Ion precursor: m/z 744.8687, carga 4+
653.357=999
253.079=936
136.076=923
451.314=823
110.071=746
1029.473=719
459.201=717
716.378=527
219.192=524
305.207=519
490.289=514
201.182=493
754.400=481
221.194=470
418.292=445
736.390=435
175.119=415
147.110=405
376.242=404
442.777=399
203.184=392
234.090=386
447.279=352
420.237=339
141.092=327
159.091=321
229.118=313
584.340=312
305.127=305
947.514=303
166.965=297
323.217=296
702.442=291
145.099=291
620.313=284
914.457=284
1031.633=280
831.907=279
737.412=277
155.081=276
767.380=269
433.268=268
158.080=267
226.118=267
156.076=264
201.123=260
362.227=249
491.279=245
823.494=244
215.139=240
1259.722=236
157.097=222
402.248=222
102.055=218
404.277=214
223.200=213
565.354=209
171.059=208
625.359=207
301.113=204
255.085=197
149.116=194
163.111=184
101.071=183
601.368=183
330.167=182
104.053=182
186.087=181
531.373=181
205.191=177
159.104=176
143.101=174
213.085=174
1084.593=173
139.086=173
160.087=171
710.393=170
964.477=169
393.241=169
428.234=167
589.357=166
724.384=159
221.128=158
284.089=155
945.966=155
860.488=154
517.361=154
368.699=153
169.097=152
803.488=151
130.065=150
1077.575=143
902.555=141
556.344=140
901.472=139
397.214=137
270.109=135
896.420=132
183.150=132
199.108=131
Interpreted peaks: 175.119 y1 +R, 860.488 y8, 947.514 y9 +S, 1084.593 y10 +H, 831.907 y15 2+, 945.966 y17 2+ +DI, 362.227 b1 +[iTRAQ8plex]-G, 433.268 b2 +A, 490.289 b3 +G, 653.357 b4 +Y, 754.400 b5 +T, 901.472 b6 +F, 736.390 b5-H2O, 625.359 a4, 301.113 int. GQD, 330.167 int. ISE, 101.071 immonium Q, 102.055 immonium E, 110.071 immonium H, 136.076 immonium Y
Interpretation: [iTRAQ8plex]-GAGYTFGQDISETFNHSN[Deamidated]GLTLVSR (75%); alternatively other (25%)

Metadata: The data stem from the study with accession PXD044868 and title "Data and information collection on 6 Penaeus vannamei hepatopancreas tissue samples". Organism of origin: Penaeus vannamei. Experimental condition: material: hepatopancreas; treatment: white spot syndrome virus infection; time: 12 h post infection. Digestion: trypsin. MS instrument: Q Exactive HF.